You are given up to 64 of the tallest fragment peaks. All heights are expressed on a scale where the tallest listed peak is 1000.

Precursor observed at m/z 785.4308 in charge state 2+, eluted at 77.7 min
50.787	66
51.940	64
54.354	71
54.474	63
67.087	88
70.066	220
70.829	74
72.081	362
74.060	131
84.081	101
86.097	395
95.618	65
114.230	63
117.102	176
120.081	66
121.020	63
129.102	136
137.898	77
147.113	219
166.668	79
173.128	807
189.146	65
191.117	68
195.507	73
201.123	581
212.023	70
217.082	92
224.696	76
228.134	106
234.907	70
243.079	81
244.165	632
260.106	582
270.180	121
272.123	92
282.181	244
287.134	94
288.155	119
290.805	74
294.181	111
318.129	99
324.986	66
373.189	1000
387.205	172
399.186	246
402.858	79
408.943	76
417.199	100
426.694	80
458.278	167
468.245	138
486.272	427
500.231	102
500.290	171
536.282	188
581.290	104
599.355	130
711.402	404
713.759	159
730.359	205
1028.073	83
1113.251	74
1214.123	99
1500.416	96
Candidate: VC[Carbamidomethyl]LILLQGHNQFK
ID confidence: 99%
Theoretical neutral mass: 1568.8497 Da
Share of listed intensity explained: 40%
Bonds covered: 8 of 12
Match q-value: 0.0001
Order taken from the database: V1-C2, L6-Q7, G8-H9, N10-Q11
Annotated peaks: 72.081 = imm V, 84.081 = imm K-NH3, 86.097 = imm L/I, 120.081 = imm F, 129.102 = y1-H2O, 147.113 = y1, 260.106 = b2, 294.181 = y2, 373.189 = b3, 387.205 = internal C[Carbamidomethyl]LI, 458.278 = a4, 486.272 = b4, 500.290 = internal C[Carbamidomethyl]LIL, 536.282 = y4, 599.355 = b5, 730.359 = y6

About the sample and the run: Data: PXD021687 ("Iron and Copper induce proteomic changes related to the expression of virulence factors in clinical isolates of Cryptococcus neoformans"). organism=Cryptococcus neoformans VNI. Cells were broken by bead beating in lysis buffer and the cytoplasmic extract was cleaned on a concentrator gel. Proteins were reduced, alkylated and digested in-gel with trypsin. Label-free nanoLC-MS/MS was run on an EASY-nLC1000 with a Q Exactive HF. The sample: strain: clinical isolate 2807 (VNI); material: cytoplasmic protein extract of yeast cells; medium: minimal medium. The digestion used trypsin. Spectrometer: Q Exactive HF.